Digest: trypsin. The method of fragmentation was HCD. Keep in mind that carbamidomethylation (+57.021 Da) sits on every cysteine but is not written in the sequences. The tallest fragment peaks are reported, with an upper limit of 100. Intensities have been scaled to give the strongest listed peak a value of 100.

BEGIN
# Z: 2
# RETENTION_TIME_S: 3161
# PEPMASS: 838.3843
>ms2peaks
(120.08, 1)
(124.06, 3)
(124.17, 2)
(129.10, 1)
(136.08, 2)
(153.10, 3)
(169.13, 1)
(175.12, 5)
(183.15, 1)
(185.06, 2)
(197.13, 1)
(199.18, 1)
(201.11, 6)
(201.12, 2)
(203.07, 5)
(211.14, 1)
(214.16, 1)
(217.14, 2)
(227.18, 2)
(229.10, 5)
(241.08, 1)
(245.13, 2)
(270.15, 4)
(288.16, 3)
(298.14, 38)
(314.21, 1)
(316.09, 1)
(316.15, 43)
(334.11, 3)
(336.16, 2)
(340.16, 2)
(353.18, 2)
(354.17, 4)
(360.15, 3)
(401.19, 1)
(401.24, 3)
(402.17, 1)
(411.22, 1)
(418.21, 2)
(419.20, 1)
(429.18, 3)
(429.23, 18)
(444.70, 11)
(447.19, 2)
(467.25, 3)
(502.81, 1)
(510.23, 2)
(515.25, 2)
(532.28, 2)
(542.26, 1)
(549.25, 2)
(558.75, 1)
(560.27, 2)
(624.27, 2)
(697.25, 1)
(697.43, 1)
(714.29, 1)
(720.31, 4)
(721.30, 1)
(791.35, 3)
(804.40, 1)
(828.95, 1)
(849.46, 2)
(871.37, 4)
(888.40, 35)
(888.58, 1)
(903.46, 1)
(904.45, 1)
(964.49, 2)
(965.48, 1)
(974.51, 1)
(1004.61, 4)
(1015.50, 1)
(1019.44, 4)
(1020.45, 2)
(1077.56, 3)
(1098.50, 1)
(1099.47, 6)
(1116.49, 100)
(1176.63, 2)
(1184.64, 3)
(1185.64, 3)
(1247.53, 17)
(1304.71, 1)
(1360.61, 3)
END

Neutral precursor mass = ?
Multiplying (m/z − 1.00728) by 2 gives a neutral mass of 1674.754 Da.

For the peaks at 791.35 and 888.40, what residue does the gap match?
The residue mass of proline (P) is 97.05, which matches the gap of 97.05.

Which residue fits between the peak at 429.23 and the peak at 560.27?
They sit 131.04 apart, and that matches methionine (M) (residue mass 131.04).

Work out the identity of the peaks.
{"175.12": "y1+", "185.06": "b2-H2O+", "199.18": "internal LL-CO", "201.11": "internal MP-CO", "201.12": "internal SL", "203.07": "b2+", "217.14": "internal LM-CO", "227.18": "internal LL", "229.10": "internal MP", "245.13": "internal LM", "288.16": "a3+", "298.14": "b3-H2O+", "314.21": "internal SLL", "316.15": "b3+", "340.16": "internal PAGN", "401.24": "a4+", "411.22": "b4-H2O+", "418.21": "y3+", "429.23": "b4+", "444.70": "y8++", "510.23": "y9++", "532.28": "a5+", "542.26": "b5-H2O+", "549.25": "y4+", "558.75": "y10++", "560.27": "b5+", "624.27": "y11++", "720.31": "y6+", "791.35": "y7+", "871.37": "y8-NH3+", "888.40": "y8+", "1019.44": "y9+", "1099.47": "y10-NH3+", "1116.49": "y10+", "1247.53": "y11+", "1360.61": "y12+"}

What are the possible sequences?
DSLLMPMPAGNMNER
ID confidence: very strong, 99%
Competing matches: none in contention